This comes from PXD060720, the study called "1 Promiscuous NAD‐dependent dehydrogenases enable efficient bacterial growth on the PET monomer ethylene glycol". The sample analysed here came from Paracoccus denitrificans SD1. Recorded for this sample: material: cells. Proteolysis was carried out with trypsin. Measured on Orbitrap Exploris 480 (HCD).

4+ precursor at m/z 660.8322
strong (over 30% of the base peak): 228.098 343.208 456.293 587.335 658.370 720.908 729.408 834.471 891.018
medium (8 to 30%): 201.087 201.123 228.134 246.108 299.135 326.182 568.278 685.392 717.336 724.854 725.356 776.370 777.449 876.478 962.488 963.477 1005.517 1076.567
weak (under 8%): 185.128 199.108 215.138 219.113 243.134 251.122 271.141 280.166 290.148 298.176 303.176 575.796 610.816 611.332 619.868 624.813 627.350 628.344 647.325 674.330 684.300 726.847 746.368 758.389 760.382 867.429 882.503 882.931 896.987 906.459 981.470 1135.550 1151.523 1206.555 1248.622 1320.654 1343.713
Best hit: SASAPTVMMIGHNPGIAEFAAMLPAR
Match confidence: 90%
Mods: none; Chemical formula: C115H186N32O33S3; Error: -1.0 ppm; Backbone bonds with an ion: 10 of 25; Source protein: Putative phosphohistidine phosphatase, SixA (Pden_0881, A1B0E8); Location: 102-127; Organism: Paracoccus denitrificans; Neutral mass: 2639.300 Da
Fragment matches: y(3)+ (343.208), y(4)+ (456.293), y(5)+ (587.335), y(6)+ (658.370), y(7)+ (729.408), y(8)+ (876.478), y(9)+ (1005.517), y(10)+ (1076.567), y(13)+ (1343.713), b(3)+ (246.108), b(18)++ (882.931), y(3)-NH3+ (326.182), b(3)-H2O+ (228.098), b(4)-H2O+ (299.135), b(15)-H2O++ (717.336), prec++ (1320.654), int(IA) (185.128), int(PT) (199.108), int(AE) (201.087), int(TV) (201.123), int(FA) (219.113), int(PTV-H2O) (280.166), int(FAA) (290.148), int(PTV) (298.176)